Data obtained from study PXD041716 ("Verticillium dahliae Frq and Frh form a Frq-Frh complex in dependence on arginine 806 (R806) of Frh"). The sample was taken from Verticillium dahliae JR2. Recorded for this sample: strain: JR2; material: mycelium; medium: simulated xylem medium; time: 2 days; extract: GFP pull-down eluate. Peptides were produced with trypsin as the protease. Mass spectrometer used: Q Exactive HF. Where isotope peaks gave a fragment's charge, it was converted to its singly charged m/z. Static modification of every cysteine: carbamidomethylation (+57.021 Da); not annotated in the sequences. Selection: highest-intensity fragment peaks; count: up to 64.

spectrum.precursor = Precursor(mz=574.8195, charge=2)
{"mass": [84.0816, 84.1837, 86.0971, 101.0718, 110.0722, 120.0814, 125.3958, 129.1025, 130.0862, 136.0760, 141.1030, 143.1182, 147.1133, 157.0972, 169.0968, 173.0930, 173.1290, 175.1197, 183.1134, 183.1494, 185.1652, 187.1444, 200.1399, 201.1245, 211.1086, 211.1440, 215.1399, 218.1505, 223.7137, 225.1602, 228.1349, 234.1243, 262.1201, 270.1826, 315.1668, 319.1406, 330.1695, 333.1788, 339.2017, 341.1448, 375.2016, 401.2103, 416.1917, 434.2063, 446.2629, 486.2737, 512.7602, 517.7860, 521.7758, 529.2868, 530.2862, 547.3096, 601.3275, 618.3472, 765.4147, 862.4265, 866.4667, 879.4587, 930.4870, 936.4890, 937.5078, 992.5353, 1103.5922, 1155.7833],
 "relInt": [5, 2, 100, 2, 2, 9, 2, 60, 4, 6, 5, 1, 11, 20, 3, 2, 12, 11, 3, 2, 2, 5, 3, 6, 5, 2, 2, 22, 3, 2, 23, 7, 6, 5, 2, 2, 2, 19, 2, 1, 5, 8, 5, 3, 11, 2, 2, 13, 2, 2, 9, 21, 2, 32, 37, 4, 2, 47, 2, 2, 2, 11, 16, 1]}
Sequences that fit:
1. GVINFATIDAK | 99%
Mass error: +0.6 ppm
Intensity explained: 79%
Bonds covered: 9 of 10
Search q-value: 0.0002
Observed mass: 1147.624 Da
Interpreted peaks:
84.0816,Imm-K-NH3
86.0971,Imm-L/I
120.0814,Imm-F
129.1025,a2+
130.0862,y1-NH3+
147.1133,y1+
157.0972,b2+
173.0930,int. AT
187.1444,int. TI-CO
200.1399,y2-H2O+
201.1245,y2-NH3+
215.1399,int. TI
218.1505,y2+
228.1349,int. IN
234.1243,int. NF-CO
262.1201,int. NF
270.1826,b3+
315.1668,y3-H2O+
330.1695,int. TID
333.1788,y3+
375.2016,int. INF
434.2063,int. NFAT
446.2629,y4+
530.2862,y5-NH3+
547.3096,y5+
601.3275,y6-NH3+
618.3472,y6+
765.4147,y7+
862.4265,y8-NH3+
879.4587,y8+
992.5353,y9+